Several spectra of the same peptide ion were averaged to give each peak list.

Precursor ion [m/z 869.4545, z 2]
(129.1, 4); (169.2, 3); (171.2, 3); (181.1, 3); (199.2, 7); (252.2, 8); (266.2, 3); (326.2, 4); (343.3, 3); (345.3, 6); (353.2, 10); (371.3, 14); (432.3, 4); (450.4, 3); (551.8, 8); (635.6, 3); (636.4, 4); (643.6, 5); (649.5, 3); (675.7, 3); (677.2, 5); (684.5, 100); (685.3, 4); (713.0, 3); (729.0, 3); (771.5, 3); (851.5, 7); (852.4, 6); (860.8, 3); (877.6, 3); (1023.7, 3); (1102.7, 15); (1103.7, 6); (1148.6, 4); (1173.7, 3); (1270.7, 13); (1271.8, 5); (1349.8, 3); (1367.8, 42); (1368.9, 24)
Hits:
- TPATPPAPQTVSGTSPTK 99%
Elemental formula: C75H124N20O27; Calculated monoisotopic mass: 1736.8945 Da; Matched intensity: 83%; Cleavages seen: 9 of 17; Order not fixed by the main ion series: T1-P2, A3-T4, P8-Q9, T10-S12, G13-T14, P16-K18
Fragment annotation: 129.1 [y1-H2O], 171.2 [a2], 181.1 [b2-H2O], 199.2 [b2], 252.2 [b3-H2O], 343.3 [a4], 345.3 [y3], 353.2 [b4-H2O], 371.3 [b4], 432.3 [y4], 450.4 [b5-H2O], 551.8 [y11^2+], 636.4 [b7], 684.5 [y14^2+], 877.6 [y9], 1102.7 [y11], 1103.7 [y11 M+1], 1148.6 [b12], 1173.7 [y12], 1270.7 [y13], 1271.8 [y13 M+1], 1349.8 [y14-H2O], 1367.8 [y14], 1368.9 [y14 M+1]

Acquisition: organism=Zea mays. Ion dissociation was performed by HCD. Fragment masses are of low resolution, good to about 0.5 m/z.